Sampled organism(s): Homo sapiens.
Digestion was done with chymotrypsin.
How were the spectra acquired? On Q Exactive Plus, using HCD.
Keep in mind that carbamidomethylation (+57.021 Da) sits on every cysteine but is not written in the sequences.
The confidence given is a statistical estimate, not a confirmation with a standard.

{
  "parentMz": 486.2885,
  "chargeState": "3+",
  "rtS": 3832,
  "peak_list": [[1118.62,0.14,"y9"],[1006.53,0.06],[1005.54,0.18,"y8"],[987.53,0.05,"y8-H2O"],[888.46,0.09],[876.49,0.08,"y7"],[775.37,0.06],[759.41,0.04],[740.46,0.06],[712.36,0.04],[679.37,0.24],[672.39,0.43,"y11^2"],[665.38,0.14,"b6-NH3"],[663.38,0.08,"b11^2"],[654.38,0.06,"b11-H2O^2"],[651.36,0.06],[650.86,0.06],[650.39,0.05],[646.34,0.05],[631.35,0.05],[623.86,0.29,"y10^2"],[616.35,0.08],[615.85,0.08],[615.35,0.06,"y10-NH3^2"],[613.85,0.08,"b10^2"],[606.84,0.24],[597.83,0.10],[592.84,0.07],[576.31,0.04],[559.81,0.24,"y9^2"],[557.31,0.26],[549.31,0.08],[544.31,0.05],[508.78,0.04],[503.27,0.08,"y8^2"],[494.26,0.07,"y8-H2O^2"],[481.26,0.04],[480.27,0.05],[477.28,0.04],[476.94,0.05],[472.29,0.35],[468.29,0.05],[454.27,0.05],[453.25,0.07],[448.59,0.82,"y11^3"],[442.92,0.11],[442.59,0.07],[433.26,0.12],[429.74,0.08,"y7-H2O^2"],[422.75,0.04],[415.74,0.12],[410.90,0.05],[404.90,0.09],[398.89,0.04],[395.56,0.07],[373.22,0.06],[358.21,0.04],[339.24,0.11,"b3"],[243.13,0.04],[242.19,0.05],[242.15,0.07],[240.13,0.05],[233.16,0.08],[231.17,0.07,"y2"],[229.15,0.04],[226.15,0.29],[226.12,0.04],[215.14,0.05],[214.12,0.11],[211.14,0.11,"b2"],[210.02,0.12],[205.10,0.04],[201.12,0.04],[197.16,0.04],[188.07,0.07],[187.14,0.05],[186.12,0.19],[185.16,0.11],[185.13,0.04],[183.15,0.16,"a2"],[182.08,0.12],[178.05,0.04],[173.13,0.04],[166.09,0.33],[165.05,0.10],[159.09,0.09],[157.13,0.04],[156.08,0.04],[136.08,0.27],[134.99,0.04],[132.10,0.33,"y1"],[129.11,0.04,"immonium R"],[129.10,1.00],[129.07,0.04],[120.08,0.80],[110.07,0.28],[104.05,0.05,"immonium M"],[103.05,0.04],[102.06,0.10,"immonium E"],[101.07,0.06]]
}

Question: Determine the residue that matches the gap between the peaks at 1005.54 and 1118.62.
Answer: The spacing comes out at 113.08. That corresponds to leucine or isoleucine (L/I), residue mass 113.08.

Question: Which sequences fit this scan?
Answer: LPKIETMREKVL (99%)